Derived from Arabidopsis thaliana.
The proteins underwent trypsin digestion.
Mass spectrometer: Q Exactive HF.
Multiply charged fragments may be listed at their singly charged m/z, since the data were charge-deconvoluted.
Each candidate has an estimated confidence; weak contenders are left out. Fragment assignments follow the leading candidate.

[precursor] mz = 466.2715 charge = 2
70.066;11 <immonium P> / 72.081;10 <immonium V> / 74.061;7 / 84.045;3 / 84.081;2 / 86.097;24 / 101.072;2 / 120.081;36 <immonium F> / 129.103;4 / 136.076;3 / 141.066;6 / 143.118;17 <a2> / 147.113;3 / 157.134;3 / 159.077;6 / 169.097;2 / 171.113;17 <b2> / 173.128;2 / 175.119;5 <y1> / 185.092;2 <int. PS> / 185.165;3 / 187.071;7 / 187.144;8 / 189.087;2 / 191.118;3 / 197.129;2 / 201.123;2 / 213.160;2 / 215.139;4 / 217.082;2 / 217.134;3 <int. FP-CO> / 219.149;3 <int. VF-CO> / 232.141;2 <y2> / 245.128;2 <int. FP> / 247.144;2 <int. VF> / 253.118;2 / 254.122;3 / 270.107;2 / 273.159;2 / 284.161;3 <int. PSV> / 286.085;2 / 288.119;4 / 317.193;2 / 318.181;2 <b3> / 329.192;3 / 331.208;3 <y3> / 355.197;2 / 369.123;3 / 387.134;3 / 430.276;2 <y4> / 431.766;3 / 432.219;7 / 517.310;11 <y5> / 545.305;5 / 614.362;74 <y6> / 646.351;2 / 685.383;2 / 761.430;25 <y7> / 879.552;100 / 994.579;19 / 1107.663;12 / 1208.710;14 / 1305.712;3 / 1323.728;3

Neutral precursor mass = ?
A neutral mass of 930.528 Da follows from (m/z − 1.00728) × 2.

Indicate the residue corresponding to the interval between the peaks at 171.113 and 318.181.
With a residue mass of 147.068, phenylalanine (F) matches the gap of 147.068.

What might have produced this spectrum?
AVFPSVVGR (99%)

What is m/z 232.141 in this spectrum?
At m/z 232.141: y2, corresponding to the last 2 residues (GR), charge 1+.